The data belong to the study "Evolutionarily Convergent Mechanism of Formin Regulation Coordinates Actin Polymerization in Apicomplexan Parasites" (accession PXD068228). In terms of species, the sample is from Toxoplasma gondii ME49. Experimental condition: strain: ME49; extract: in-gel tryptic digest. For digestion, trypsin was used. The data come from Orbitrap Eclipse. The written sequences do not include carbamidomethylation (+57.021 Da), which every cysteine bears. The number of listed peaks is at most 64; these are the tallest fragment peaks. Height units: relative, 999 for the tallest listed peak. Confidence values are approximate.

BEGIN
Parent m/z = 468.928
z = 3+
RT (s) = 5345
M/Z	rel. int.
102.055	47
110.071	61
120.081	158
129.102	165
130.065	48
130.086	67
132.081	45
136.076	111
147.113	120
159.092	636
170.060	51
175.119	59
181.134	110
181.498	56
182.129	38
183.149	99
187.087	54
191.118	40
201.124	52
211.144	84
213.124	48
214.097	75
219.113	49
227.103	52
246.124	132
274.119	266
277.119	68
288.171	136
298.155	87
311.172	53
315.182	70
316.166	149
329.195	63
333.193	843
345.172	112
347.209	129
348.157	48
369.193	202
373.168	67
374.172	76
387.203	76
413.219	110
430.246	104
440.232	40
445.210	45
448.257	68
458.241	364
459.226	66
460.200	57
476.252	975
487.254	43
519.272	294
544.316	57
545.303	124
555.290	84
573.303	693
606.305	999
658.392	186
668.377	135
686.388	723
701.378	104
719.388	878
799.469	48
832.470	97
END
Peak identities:
147.113: y1 +K
333.193: y2 +W
519.272: y3 +W
606.305: y4 +S
719.388: y5 +L
832.470: y6 +L
347.209: b3 +KAF
476.252: b4 +E
573.303: b5 +P
686.388: b6 +L
799.469: b7 +L
129.102: y1-H2O
130.086: y1-NH3
315.182: y2-H2O
316.166: y2-NH3
701.378: y5-H2O
182.129: b2-H2O
329.195: b3-H2O
458.241: b4-H2O
459.226: b4-NH3
555.290: b5-H2O
668.377: b6-H2O
448.257: a4
658.392: a6
183.149: int. PL-CO
191.118: int. AF-CO
201.124: int. LS
211.144: int. PL
219.113: int. AF
227.103: int. EP
246.124: int. SW-CO
274.119: int. SW
277.119: int. FE
345.172: int. WW-CO
348.157: int. AFE
369.193: int. LSW-H2O
373.168: int. WW
374.172: int. FEP
387.203: int. LSW
445.210: int. AFEP
460.200: int. SWW
487.254: int. FEPL
102.055: immonium E
120.081: immonium F
159.092: immonium W
Call: KAFEPLLSWWK
Estimated probability: 0.99
Modified residues: none
Formula: C71H101N15O15
Protein: Heat shock protein 90, putative (TGME49_244560, A0A125YHZ8)
Protein positions: 661-671